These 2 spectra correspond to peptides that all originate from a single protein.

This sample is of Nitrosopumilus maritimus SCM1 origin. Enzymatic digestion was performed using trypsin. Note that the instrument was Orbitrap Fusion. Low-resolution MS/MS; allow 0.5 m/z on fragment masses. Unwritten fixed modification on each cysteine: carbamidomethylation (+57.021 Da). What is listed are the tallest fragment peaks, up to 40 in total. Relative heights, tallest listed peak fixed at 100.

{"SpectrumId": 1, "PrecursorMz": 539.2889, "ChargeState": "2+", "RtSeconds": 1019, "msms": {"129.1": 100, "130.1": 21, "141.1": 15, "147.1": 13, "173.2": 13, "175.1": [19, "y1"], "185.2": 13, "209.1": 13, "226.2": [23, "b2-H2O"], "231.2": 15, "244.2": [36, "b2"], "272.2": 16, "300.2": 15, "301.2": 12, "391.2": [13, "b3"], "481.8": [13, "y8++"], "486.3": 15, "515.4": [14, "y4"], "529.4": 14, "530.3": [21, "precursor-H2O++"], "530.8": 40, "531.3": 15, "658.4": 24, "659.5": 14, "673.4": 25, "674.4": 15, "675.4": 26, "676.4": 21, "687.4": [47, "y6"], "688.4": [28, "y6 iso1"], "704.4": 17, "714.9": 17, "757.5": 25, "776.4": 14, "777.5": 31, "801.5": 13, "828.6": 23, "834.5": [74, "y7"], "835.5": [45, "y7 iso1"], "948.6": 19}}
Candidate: DKFGDNLIR (near certain, 99%)

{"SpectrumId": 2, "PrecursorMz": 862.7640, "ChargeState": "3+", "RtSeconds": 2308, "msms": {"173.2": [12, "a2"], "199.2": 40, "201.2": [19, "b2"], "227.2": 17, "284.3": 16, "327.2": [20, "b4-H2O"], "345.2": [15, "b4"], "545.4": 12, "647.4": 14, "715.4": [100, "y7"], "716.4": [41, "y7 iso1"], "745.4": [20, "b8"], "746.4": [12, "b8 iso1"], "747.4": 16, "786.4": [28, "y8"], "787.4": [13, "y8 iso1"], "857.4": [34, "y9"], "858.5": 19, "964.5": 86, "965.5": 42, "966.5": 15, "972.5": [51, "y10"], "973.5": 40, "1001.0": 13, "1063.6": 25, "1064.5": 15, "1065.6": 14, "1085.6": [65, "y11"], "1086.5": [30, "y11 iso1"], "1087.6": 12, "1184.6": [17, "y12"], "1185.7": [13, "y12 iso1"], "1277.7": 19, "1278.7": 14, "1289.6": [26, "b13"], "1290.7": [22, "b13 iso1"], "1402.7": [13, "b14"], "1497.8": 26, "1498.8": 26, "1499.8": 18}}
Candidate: ISGSIESALDNSDLVIDAAPGGHGYK (near certain, 99%)

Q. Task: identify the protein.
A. Glyceraldehyde-3-phosphate dehydrogenase (NAD(P)(+)) (Phosphorylating) (Nmar_0831, A9A5L6).

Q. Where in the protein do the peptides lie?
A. ISGSIESALDNSDLVIDAAPGGHGYK (65-90), DKFGDNLIR (156-164).

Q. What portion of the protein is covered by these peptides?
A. The coverage comes to 35 of 350 residues, or 10%.